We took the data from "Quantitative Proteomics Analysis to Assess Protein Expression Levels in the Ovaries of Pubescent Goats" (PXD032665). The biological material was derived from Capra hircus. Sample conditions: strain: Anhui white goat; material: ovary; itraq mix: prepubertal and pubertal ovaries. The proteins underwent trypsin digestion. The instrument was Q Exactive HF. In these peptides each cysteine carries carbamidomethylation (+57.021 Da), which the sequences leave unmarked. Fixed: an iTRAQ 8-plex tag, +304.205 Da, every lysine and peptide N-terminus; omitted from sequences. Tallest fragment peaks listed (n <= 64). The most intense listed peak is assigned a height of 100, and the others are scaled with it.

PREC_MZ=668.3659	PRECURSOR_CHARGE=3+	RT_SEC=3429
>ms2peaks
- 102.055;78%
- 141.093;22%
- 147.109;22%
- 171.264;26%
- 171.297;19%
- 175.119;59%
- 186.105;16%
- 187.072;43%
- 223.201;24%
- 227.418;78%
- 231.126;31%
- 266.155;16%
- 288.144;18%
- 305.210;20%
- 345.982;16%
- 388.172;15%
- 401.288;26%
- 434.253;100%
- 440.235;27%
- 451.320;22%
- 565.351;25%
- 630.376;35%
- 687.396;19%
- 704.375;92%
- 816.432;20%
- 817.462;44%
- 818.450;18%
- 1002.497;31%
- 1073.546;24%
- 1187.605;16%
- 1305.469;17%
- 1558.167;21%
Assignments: 175.12: y1, 401.29: y3, 704.38: y6, 817.46: y7, 434.25: b1, 630.38: b3, 687.40: b4, 816.43: b5, 1002.50: b7, 1073.55: b8, 187.07: GE internal, 102.06: immonium E, 305.21: tag ion
Best match: EPVGEGEALLGMDLLR, confident, 99%
Modifications: only the fixed ones | Elemental formula: C80[13C]7H147N22[15N]O28S | Monoisotopic mass: 2002.0712 Da | Intensity explained: 57% | Backbone bonds with an ion: 10 of 15